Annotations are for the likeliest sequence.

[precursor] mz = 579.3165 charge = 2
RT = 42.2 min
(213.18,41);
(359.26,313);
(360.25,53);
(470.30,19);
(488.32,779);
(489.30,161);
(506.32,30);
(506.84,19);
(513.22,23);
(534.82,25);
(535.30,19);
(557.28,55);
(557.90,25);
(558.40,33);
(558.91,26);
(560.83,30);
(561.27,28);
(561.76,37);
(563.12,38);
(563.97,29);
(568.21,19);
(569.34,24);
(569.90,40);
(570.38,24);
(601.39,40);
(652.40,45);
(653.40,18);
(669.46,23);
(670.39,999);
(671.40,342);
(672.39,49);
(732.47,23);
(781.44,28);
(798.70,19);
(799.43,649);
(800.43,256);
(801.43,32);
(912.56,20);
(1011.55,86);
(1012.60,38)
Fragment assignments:
359.26: y4
488.32: y5 +E
601.39: y6 +L
732.47: y7 +M
557.28: b5
670.39: b6 +L
799.43: b7 +E
912.56: b8 +L
1011.55: b9 +V
470.30: y5-H2O
652.40: b6-H2O
781.44: b7-H2O
360.25: y4 isotope
489.30: y5 isotope
671.40: b6 isotope
800.43: b7 isotope
1012.60: b9 isotope
Interpretation: SIPQMLELVGA
Estimated confidence: secure
Formula: C51H88N12O16S; Calculated monoisotopic mass: 1156.6162 Da; Bonds covered: 6 of 10; Measured neutral mass: 1156.618 Da

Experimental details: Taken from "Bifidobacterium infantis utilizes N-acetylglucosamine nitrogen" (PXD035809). Species in the dataset: Bifidobacterium longum subsp. infantis and Bifidobacterium longum subsp. infantis ATCC 15697 = JCM 1222 = DSM 20088. Mid-exponential cell pellets, PBS-washed, lysed in SDS and sonicated; S-Trap reduction, alkylation and trypsin digestion; ZipTip C18 cleanup; Easy-nLC 1000 nanoLC on Orbitrap Fusion, label-free, PEAKS search with 15N as a variable modification. Experimental condition: strain: ATCC 15697 (UMA 272); material: cells; medium: modified MRS with L-cysteine 0.03% only; time: mid-exponential phase. The peptides come from proteins digested with trypsin. The experiment used Orbitrap Fusion as its mass spectrometer. Low-resolution MS/MS; allow 0.5 m/z on fragment masses.